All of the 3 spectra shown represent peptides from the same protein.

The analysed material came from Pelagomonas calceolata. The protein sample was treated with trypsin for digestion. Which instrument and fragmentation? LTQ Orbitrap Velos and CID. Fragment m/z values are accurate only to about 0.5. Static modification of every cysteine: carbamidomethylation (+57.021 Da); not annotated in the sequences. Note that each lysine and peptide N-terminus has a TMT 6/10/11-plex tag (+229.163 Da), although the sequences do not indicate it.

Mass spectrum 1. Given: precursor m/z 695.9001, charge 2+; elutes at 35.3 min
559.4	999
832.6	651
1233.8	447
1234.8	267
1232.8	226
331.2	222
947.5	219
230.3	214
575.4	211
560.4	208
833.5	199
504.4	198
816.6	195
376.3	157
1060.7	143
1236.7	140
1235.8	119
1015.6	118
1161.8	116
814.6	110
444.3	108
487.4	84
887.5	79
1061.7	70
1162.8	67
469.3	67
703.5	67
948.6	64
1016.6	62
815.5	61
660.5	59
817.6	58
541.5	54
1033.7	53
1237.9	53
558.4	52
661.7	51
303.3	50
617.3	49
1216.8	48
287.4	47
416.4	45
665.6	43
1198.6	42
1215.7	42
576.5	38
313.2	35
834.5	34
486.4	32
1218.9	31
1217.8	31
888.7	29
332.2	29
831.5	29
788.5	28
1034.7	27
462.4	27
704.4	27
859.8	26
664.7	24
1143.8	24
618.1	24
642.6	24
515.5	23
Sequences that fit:
  TIDEQAQK, firm, 99%
Interpreted peaks:
303.3: a1
331.2: b1
376.3: y1
416.4: a2
444.3: b2
486.4: y2-H2O
487.4: y2-NH3
504.4: y2
558.4: y3-NH3
559.4: b3
560.4: b3 13C
575.4: y3
576.5: y3 13C
703.5: y4
704.4: y4 13C
788.5: a5
814.6: y5-H2O
816.6: b5
817.6: b5 13C
832.6: y5
833.5: y5 13C
887.5: b6
947.5: y6
948.6: y6 13C
1015.6: b7
1016.6: b7 13C
1060.7: y7
1061.7: y7 13C

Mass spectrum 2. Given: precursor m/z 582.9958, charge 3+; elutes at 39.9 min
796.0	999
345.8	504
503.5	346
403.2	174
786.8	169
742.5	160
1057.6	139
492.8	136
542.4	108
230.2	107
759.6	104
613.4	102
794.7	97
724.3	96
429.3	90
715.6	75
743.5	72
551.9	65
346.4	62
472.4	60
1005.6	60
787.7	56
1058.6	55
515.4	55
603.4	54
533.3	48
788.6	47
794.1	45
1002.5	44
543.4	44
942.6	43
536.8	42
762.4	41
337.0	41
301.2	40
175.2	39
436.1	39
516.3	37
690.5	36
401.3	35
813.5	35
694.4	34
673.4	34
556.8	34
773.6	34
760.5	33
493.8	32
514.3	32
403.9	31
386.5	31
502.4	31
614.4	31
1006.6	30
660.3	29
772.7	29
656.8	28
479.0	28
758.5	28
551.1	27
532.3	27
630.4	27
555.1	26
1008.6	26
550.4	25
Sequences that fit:
  AQLAEAEDSAKR, firm, 99%
Interpreted peaks:
175.2: y1
301.2: b1
345.8: y4 2+
401.3: a2
403.2: y5 2+
429.3: b2
503.5: y7 2+
515.4: y2-NH3
532.3: y2
542.4: b3
543.4: b3 13C
613.4: b4
614.4: b4 13C
673.4: y4-NH3
690.5: y4
724.3: y11 2+
742.5: b5
743.5: b5 13C
786.8: b11 2+
813.5: b6
942.6: b7
1005.6: y7
1006.6: y7 13C
1057.6: b8
1058.6: b8 13C

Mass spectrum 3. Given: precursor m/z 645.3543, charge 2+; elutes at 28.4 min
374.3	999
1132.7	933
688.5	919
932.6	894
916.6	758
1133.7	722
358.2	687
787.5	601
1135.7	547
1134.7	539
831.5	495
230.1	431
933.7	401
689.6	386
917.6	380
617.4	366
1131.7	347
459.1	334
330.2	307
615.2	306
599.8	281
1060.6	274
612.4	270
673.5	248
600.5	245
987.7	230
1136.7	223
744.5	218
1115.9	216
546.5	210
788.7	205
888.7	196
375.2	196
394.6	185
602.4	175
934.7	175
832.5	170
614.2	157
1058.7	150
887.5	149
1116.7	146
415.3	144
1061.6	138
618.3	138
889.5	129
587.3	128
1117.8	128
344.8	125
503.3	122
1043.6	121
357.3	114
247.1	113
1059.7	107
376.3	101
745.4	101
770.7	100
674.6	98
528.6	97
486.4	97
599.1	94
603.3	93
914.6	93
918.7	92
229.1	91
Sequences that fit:
  QTSAAVEAAGR, firm, 99%
Interpreted peaks:
330.2: a1
357.3: y4-NH3
358.2: b1
374.3: y4
375.2: y4 13C
503.3: y5
546.5: b3
602.4: y6
603.3: y6 13C
617.4: b4
618.3: b4 13C
673.5: y7
674.6: y7 13C
688.5: b5
689.6: b5 13C
744.5: y8
745.4: y8 13C
787.5: b6
788.7: b6 13C
831.5: y9
832.5: y9 13C
916.6: b7
917.6: b7 13C
932.6: y10
933.7: y10 13C
987.7: b8
1058.7: b9
1059.7: b9 13C

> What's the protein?
GRIP domain-containing protein (PCAL00307_LOCUS17633, A0A7S4A3B2).

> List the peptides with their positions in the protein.
QTSAAVEAAGR (404-414), TIDEQAQK (506-513), AQLAEAEDSAKR (801-812).

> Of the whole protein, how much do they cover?
3% of the sequence (31 out of 1053 residues).